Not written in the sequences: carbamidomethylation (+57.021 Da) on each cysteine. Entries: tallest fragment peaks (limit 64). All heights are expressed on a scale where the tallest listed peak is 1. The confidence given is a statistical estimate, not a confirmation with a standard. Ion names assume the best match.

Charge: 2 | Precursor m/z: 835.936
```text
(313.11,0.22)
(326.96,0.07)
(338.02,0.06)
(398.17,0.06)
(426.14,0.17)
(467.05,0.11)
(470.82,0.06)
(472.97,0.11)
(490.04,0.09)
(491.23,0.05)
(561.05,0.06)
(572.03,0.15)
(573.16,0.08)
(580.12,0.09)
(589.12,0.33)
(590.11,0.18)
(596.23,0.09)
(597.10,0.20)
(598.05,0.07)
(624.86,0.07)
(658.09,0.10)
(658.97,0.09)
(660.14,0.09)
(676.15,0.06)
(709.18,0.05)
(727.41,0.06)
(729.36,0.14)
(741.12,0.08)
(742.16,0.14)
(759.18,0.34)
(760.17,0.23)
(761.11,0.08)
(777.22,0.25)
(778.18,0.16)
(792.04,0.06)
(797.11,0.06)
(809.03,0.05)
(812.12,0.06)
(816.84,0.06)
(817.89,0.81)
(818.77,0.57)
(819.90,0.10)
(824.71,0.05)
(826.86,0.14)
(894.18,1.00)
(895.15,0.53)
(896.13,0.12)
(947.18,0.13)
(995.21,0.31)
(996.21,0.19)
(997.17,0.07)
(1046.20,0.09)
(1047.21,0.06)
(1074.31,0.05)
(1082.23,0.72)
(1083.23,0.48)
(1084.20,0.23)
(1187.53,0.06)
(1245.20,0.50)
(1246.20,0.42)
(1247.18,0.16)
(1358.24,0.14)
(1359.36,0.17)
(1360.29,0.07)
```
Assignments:
* 597.10 = y5
* 797.11 = y7
* 894.18 = y8
* 995.21 = y9
* 1082.23 = y10
* 1245.20 = y11
* 729.36 = y13++
* 313.11 = b3
* 426.14 = b4
* 589.12 = b5
* 676.15 = b6
* 777.22 = b7
* 1074.31 = b10
* 580.12 = y5-NH3
* 572.03 = b5-NH3
* 658.09 = b6-H2O
* 759.18 = b7-H2O
* 398.17 = a4
* 561.05 = a5
* 826.86 = prec-H2O++
* 598.05 = y5 M+1
* 895.15 = y8 M+1
* 996.21 = y9 M+1
* 1083.23 = y10 M+1
* 1246.20 = y11 M+1
Match: VNVLYSTPSIYTDAK
Confidence in the match: confident
Mods: none
Bond coverage: 8 of 14
Measured neutral mass: 1669.857 Da

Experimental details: Protease for the digest: trypsin. The data were collected using CID fragmentation. Expect fragment mass errors of up to 0.5 m/z.